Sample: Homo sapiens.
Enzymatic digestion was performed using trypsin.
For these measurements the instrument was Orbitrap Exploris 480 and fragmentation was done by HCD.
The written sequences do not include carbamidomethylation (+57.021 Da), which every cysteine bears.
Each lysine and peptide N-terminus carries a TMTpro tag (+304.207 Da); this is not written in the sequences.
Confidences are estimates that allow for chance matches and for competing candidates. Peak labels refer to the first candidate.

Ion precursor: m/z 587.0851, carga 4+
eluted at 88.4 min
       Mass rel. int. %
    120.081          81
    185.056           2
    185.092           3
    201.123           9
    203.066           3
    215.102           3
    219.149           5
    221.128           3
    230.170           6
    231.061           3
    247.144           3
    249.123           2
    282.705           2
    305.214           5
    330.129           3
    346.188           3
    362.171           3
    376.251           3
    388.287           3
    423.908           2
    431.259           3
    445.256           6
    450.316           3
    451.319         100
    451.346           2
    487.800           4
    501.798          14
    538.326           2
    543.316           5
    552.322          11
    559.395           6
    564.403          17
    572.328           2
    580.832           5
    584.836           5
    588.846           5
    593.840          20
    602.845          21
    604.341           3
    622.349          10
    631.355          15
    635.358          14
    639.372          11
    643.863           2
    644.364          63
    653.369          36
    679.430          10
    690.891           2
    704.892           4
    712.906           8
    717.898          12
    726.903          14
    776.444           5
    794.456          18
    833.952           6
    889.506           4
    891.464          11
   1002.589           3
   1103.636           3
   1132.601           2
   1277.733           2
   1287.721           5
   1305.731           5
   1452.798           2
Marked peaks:
- 120.08: Imm-F
- 203.07: int DD-CO
- 215.10: int DV
- 219.15: int FV-CO
- 221.13: int TF-CO
- 231.06: int DD
- 247.14: int FV
- 249.12: int TF
- 282.71: y_2 2+
- 305.21: tag ion
- 330.13: int VDD
- 346.19: b_3 2+
- 362.17: int FVD
- 445.26: b_5 2+
- 451.32: y_1
- 501.80: b_6 2+
- 543.32: b_7-H2O 2+
- 552.32: b_7 2+
- 564.40: y_2
- 593.84: b_8-H2O 2+
- 602.85: b_8 2+
- 644.36: b_9-H2O 2+
- 653.37: b_9 2+
- 679.43: y_3
- 717.90: b_10-H2O 2+
- 726.90: b_10 2+
- 776.44: b_11 2+
- 794.46: y_4
- 833.95: b_12 2+
- 889.51: b_5
- 891.46: b_13 2+
- 1002.59: b_6
- 1103.64: b_7
- 1277.73: a_9
- 1287.72: b_9-H2O
- 1305.73: b_9
- 1452.80: b_10
Peptide: N[Deamidated]RDVVLTTTFVDDIK
Confidence in the match: 0.98
Calculated monoisotopic mass: 2344.3135 Da
Matched intensity: 79%
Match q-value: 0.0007
Species: Homo sapiens
Observed mass: 2344.311 Da
Order not shown by the fragments: N1-D3